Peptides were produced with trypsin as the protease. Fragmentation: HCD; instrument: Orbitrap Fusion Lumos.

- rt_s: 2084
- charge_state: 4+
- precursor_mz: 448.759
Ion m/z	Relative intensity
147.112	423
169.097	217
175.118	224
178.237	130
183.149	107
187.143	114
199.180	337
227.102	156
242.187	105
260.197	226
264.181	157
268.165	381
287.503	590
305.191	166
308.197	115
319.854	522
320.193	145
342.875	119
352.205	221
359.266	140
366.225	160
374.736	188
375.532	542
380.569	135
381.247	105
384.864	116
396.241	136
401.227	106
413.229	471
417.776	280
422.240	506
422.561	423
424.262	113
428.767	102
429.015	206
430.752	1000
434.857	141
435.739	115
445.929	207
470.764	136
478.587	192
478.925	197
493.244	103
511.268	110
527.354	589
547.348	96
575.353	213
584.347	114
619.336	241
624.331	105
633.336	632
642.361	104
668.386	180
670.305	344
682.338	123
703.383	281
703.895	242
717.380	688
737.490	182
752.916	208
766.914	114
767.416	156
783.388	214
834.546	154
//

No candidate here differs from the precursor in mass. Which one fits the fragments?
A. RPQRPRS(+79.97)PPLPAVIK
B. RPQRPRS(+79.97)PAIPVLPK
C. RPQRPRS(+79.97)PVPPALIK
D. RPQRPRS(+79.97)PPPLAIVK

A fits best. Ion types: b and y; matched: 15 for A, 5 for B, 8 for C and 9 for D.

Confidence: 0.99
Peak assignments: y1 147.112 | internal PA 169.097 | y2-H2O 242.187 | y2 260.197 | y5++ 264.181 | internal PAV 268.165 | internal PPL 308.197 | y3 359.266 | internal LPAV 381.247 | b9+++ 384.864 | b6++ 396.241 | y8++ 417.776 | b10+++ 422.561 | parent-H3PO4++++ 424.262 | b7-H3PO4++ 430.752 | b12+++ 478.587 | b12+++ M+1 478.925 | y5 527.354 | internal PPLPAV 575.353 | b10-H3PO4++ 584.347 | y11-NH3++ 619.336 | b10-H2O++ 624.331 | b10++ 633.336 | b12-H3PO4++ 668.386 | b12++ 717.380 | y7 737.490 | b13++ 766.914 | b13++ M+1 767.416 | y8 834.546